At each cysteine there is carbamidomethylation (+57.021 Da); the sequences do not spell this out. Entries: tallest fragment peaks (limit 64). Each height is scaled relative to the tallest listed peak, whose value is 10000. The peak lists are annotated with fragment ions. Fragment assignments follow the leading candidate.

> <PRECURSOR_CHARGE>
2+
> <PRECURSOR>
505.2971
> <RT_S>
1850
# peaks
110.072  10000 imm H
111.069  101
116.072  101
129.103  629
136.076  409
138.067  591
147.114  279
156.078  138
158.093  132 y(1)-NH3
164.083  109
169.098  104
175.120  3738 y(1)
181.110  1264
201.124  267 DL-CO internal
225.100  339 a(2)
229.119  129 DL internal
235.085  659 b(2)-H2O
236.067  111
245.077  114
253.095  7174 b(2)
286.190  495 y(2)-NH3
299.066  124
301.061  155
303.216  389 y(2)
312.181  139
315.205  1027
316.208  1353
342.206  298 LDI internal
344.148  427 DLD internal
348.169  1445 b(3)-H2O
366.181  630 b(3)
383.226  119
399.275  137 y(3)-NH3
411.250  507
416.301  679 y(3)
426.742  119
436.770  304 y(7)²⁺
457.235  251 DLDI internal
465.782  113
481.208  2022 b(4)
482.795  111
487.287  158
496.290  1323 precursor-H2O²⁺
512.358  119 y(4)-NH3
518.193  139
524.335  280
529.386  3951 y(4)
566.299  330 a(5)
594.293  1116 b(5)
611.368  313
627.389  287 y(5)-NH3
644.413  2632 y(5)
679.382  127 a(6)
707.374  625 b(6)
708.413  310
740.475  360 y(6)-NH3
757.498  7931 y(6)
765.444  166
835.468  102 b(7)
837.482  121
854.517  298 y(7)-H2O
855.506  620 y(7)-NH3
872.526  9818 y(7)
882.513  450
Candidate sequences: {"HDLDIIKR": "very strong, 99%"}
Modifications: none | Calculated mass: 1008.5716 Da | Mass error: +7.9 ppm | Share of listed intensity explained: 86% | Bonds covered: 7 of 7 | Protein: Ran-binding protein 6 (RANBP6, O60518) | Organism: Homo sapiens | Observed mass: 1008.580 Da | Stretches of unproven order: none

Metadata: Taxonomy: Homo sapiens. The proteins were cleaved with trypsin. Acquired with HCD fragmentation.